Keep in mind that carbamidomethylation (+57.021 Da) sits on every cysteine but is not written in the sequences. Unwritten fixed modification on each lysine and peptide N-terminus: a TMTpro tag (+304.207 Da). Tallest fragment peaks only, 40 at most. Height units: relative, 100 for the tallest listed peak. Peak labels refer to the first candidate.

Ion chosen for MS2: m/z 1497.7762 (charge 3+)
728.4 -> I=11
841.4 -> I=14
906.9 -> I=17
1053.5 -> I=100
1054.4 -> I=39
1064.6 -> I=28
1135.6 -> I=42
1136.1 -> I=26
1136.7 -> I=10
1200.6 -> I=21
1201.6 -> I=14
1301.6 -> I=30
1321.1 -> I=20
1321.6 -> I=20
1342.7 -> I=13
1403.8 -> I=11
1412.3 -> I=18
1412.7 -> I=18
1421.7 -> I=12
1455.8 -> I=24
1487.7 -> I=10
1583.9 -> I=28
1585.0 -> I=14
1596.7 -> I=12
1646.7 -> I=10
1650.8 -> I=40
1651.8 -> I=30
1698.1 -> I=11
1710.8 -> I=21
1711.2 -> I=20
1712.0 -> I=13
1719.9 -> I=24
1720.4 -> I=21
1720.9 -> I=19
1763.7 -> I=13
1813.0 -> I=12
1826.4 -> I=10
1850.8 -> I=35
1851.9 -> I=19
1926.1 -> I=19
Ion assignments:
y(4): 841.4
y(6) +PD: 1053.5
y(7) +F: 1200.6
y(8) +T: 1301.6
y(10) +GE: 1487.7
y(11) +Y: 1650.8
y(12) +I: 1763.7
y(13) +S: 1850.8
b(4): 1064.6
b(6) +FM: 1342.7
b(7) +I: 1455.8
b(7)^2+: 728.4
b(8) +Q: 1583.9
b(11) +GGD: 1813.0
b(11)^2+: 906.9
b(12) +I: 1926.1
b(16)^2+: 1135.6
b(21)^2+: 1321.6
b(23)^2+ +SI: 1421.7
b(27)^2+: 1646.7
b(28)^2+ +F: 1719.9
b(23)-H2O^2+: 1412.3
b(28)-H2O^2+: 1710.8
y(6) M+1: 1054.4
y(7) M+1: 1201.6
b(8) M+1: 1585.0
y(11) M+1: 1651.8
y(13) M+1: 1851.9
Top candidate: VIKDFMIQGGDITAGDGTGGVSIYGETFPDENFK
Match probability: 90%
PTMs: only the fixed ones; Molecular formula: C183[13C]21H315N41[15N]6O63S; Calculated mass: 4490.3137 Da; Share of listed intensity explained: 78%; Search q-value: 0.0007; Residues the ladder does not order: V1-D4, F5-M6, G9-D11, T13-D16, G17-V21, G25-E26, P29-D30, E31-K34

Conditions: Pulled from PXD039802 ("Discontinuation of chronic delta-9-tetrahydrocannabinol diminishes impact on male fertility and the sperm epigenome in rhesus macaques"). Sample from Macaca mulatta. Sample details: run type: fraction series; material: seminal fluid; mixed conditions: pre-THC, moderate THC, heavy THC and post-discontinuation samples plus pooled reference. Digestion enzyme: trypsin. Which instrument? Orbitrap Fusion. Fragment tolerance: 0.5 m/z.